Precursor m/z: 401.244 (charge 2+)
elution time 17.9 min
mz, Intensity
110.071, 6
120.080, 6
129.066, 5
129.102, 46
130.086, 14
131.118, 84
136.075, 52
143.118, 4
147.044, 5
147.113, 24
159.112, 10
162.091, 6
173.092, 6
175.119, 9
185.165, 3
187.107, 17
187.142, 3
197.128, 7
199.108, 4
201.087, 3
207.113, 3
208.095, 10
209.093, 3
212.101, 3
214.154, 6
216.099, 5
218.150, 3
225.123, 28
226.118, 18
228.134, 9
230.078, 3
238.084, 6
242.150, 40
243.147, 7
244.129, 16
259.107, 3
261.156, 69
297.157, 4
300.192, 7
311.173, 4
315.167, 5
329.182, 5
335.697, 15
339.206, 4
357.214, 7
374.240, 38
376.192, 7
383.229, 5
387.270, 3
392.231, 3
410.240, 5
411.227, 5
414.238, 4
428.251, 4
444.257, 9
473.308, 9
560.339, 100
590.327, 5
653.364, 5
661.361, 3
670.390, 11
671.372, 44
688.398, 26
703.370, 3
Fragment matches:
560.339	y5+
261.156	y2+
129.102	y1-H2O+
671.372	y6-NH3+
242.150	b2+
374.240	y3+
225.123	b2-NH3+
688.398	y6+
147.113	y1+
187.107	int(SV)
244.129	y2-NH3+
335.697	y6-H2O++
130.086	y1-NH3+
670.390	y6-H2O+
159.112	int(SV-CO)
228.134	int(IN)
473.308	y4+
243.147	y2-H2O+
300.192	int(SVI)
357.214	y3-NH3+
214.154	a2+
410.240	b4-H2O+
216.099	int(QS)
315.167	int(QSV)
411.227	b4-NH3+
329.182	b3+
414.238	int(SVIN)
311.173	b3-H2O+
297.157	int(QSV-H2O)
428.251	b4+
Possible peptides:
* LQSVINK - 99%
Mods: none
Chemical formula: C35H64N10O11
Explained intensity: 66%
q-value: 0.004
Observed mass: 800.473 Da

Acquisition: Proteins were subjected to digestion with trypsin. Spectra from Orbitrap Exploris 480, fragmentation method HCD.